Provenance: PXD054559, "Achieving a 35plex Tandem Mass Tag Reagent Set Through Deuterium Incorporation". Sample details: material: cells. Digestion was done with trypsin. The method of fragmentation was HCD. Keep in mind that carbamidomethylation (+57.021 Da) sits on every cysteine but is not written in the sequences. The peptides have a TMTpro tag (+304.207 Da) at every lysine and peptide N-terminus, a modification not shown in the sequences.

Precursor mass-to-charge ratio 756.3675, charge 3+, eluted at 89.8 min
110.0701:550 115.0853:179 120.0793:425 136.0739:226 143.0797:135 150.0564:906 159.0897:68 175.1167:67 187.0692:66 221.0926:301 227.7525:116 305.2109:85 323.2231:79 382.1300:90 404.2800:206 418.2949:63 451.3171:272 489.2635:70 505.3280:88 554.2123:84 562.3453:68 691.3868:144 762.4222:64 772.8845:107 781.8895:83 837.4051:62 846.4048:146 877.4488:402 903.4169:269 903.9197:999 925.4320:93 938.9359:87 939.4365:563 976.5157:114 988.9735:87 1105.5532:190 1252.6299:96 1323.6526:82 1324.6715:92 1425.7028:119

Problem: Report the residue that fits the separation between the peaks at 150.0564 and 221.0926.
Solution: The spacing comes out at 71.0362. That corresponds to alanine (A), residue mass 71.0371.

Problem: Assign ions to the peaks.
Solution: 150.06 [y(1)+], 221.09 [y(2)+], 404.28 [b(1)+], 505.33 [b(2)+], 562.35 [b(3)+], 691.39 [b(4)+], 762.42 [b(5)+], 877.45 [b(6)+], 976.52 [b(7)+], 1105.55 [b(8)+], 1252.63 [b(9)+], 1323.65 [b(10)+], 903.42 [b(14)++], 938.94 [b(15)++], 115.09 [internal-AA-CO], 143.08 [internal-AA], 187.07 [internal-GE], 382.13 [internal-HED], 110.07 [immonium H], 120.08 [immonium F], 305.21 [tag ion]

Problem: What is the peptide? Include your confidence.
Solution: VTGEADVEFATHEDAVAAM (near certain, 99%)

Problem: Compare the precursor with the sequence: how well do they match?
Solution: The calculated value is m/z 756.3655, and the resulting error is +2.6 ppm.